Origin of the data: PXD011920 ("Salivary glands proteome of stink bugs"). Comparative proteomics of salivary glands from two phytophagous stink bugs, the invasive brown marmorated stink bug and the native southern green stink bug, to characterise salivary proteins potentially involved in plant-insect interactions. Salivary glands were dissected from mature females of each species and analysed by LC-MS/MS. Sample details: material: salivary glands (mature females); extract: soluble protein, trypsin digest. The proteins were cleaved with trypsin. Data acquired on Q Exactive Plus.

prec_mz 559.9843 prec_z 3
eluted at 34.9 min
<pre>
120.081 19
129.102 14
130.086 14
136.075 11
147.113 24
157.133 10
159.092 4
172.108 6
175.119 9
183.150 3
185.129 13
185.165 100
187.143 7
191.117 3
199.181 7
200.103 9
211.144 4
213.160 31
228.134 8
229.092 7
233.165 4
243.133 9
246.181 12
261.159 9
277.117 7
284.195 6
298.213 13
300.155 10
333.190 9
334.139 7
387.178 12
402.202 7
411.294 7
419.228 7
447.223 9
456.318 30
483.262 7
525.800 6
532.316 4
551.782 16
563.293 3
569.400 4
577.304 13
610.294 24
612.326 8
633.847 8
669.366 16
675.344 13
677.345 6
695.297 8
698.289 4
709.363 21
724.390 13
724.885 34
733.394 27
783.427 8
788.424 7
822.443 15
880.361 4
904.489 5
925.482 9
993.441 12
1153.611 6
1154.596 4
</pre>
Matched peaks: 147.113 y1+, 246.181 y2+, 456.318 y4+, 569.400 y5+, 525.800 y9++, 1153.611 y10+, 577.304 y10++, 633.847 y11++, 669.366 y12++, 733.394 y13++, 213.160 b2+, 129.102 y1-H2O+, 130.086 y1-NH3+, 724.390 y13-H2O++, 724.885 y13-NH3++, 185.165 a2+, 157.133 int(AL-CO), 172.108 int(QA-CO), 183.150 int(IP-CO), 185.129 int(AL), 200.103 int(QA), 211.144 int(IP), 228.134 int(VQ)
Candidate: LVQALCSEHQIPLVK
Chance of being right: 99%
Modified residues: none
Theoretical neutral mass: 1676.9284 Da
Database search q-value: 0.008
Precursor neutral mass: 1676.931 Da
Order not shown by the fragments: L1-V2, S7-Q10, P12-L13